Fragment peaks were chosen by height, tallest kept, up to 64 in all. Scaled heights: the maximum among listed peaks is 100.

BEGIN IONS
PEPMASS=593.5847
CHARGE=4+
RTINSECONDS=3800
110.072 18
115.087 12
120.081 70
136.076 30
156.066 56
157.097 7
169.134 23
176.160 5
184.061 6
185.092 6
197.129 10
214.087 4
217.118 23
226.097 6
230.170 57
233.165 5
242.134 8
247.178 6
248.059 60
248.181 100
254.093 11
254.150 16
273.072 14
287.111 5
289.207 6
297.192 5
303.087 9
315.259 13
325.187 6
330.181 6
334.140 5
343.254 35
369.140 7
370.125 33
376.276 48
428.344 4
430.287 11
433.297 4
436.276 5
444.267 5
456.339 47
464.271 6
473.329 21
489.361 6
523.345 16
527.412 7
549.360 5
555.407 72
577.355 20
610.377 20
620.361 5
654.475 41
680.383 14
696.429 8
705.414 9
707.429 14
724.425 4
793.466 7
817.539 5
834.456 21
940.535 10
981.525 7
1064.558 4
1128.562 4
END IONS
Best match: [+229.1629]-LSFQEFM[+15.9949]IVPVGAPSFK[+229.1629]
Match confidence: 0.99
Other contenders: none found
Precursor error: +1.4 ppm | Matched intensity: 33% | Backbone bonds with an ion: 11 of 16 | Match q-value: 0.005 | Protein: Enolase (ENO, Q27727) | Protein positions: 171-187 | Measured neutral mass: 2370.310 Da | Order not shown by the fragments: I8-A13
Annotated peaks:
ion	m/z
y1	376.28
y2	523.35
y3	610.38
y4	707.43
b1	343.25
b2	430.29
b3	577.36
b4	705.41
b5	834.46
b6	981.53
b7	1128.56
b7-CH4SO	1064.56
a1	315.26
a3	549.36
int. PVG	254.15
int. PVGA	325.19
Imm-F	120.08
cleaved tag	230.17

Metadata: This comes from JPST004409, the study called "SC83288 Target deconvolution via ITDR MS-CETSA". The specimen is from Plasmodium falciparum. Live parasite cells treated with SC83288 dose series or DMSO, heat challenged, soluble proteins digested, TMT labelled (DMSO TMT131, highest dose TMT126), pooled, high-pH reversed-phase fractionated into 20 fractions, analysed on Q Exactive. The sample: run type: fraction series; material: live cells; treatment: SC83288 dose series and vehicle (DMSO); thermal challenge temperature: 37 °C; TMT channels: 10-point SC83288 concentration range and DMSO; fraction: 8. The digest was prepared with trypsin. The peptide ions were fragmented by HCD; the mass spectrometer was Q Exactive.